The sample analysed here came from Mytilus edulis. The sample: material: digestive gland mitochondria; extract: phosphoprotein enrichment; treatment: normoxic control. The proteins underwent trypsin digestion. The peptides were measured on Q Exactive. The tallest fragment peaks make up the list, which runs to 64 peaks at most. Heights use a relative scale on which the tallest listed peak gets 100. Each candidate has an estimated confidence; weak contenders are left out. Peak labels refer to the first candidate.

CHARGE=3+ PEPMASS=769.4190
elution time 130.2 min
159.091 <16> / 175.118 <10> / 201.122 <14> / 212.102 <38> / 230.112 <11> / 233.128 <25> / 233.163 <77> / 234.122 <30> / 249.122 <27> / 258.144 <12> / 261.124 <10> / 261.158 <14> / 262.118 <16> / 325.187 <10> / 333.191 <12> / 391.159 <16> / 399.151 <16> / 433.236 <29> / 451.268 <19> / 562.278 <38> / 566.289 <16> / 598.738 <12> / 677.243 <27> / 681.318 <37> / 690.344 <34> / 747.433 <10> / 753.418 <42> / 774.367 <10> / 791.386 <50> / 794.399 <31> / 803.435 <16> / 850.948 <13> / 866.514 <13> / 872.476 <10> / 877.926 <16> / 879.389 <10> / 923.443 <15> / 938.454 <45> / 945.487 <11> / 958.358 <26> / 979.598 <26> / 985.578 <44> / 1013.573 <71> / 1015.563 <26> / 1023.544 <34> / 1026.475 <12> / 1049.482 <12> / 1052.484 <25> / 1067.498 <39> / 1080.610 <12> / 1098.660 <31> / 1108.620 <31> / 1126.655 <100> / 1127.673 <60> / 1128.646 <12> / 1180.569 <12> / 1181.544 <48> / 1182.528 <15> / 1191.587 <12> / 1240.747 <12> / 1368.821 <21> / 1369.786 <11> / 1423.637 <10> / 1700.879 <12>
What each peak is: 433.24 is y4 | 562.28 is y5 | 791.39 is y7 | 938.45 is y8 | 1067.50 is y9 | 1180.57 is y10 | 1023.54 is y18++ | 261.16 is b2 | 690.34 is b6 | 803.44 is b7 | 1013.57 is b9 | 1126.66 is b10 | 258.14 is y2-NH3 | 774.37 is y7-NH3 | 1049.48 is y9-H2O | 233.16 is a2 | 985.58 is a9 | 1098.66 is a10
Interpretation: FISAN(deam)RLPLIIEFTQESAQK [90%]
Modifications: deamidation on N5
Elemental formula: C105H168N26O32
Monoisotopic mass: 2305.2318 Da
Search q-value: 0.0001
Organism: Mytilus edulis
Precursor neutral mass: 2305.235 Da
Residues the ladder does not order: F1-I2, S3-R6, P8-L9, T14-Q15, S17-K20